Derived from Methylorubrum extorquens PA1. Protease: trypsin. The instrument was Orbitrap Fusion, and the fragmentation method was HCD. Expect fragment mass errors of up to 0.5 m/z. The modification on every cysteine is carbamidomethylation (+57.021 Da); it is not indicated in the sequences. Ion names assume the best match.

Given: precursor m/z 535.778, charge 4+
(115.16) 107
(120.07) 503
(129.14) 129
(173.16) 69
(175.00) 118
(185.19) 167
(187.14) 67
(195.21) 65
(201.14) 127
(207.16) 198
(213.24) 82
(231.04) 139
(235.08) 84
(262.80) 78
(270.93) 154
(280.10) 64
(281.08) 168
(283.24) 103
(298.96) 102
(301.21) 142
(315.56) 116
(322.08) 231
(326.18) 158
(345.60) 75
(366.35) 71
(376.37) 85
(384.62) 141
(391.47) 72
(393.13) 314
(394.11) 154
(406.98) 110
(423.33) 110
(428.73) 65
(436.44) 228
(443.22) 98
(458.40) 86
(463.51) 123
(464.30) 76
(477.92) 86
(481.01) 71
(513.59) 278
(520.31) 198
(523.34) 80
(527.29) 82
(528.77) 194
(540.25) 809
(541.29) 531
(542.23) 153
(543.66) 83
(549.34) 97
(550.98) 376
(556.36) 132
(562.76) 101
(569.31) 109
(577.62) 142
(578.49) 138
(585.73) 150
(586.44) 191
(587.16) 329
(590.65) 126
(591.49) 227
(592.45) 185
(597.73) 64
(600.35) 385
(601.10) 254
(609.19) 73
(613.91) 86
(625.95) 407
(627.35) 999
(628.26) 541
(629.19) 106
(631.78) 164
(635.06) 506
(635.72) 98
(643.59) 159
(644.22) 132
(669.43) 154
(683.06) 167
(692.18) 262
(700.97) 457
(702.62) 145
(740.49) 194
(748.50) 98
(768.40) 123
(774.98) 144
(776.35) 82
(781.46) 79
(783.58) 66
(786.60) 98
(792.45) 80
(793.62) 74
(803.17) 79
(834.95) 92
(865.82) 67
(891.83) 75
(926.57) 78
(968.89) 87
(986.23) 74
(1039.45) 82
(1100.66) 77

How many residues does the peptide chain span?
The peptide is 20 residues long.

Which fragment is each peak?
y1 (175.00) | y2 (322.08) | y3 (393.13) | y4 (540.25) | y5 (627.35) | y6 (740.49) | y10 2+ (549.34) | b2 (231.04) | b11 (1100.66) | b11 2+ (550.98) | b12 2+ (600.35) | b14 2+ (700.97) | y4-NH3 (523.34) | y5-H2O (609.19) | b3-H2O (326.18) | b7-H2O (768.40) | b13-H2O 2+ (635.06) | imm F (120.07) | y5 isotope (628.26)

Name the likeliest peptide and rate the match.
ETLPHAHISGGVSNLSFAFR
Confidence: confident, 99%

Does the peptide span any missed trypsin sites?
No, none.

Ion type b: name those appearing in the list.
b2, b11, b12 and b14.

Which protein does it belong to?
Methionine synthase (metH, A0AAX3WM97), residues 558 to 577 (other genes whose proteins hold it: 1).